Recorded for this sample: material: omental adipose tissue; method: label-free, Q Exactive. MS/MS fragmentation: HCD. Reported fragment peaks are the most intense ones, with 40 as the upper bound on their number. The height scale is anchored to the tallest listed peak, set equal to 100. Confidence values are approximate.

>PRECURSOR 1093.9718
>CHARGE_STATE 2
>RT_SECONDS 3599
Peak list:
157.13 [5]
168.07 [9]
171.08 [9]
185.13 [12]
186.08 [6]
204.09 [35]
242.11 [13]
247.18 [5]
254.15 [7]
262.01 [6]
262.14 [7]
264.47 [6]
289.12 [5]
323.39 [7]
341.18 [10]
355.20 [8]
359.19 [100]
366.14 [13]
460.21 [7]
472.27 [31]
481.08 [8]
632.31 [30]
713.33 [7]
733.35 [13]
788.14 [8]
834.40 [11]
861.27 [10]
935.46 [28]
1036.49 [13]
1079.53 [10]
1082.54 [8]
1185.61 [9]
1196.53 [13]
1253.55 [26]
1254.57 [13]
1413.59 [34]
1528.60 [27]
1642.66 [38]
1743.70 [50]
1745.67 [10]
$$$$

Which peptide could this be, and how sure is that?
LASTATNDC[Carbamidomethyl]GC[Carbamidomethyl]TTTTC[Carbamidomethyl]LPDK
ID confidence: 99%

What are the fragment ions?
157.13 -> a2, 185.13 -> b2, 254.15 -> b3-H2O, 262.14 -> y2, 341.18 -> y3-H2O, 355.20 -> b4-H2O, 359.19 -> y3, 472.27 -> y4, 632.31 -> y5, 733.35 -> y6, 834.40 -> y7, 935.46 -> y8, 1036.49 -> y9, 1196.53 -> y10, 1253.55 -> y11, 1413.59 -> y12, 1528.60 -> y13, 1642.66 -> y14, 1743.70 -> y15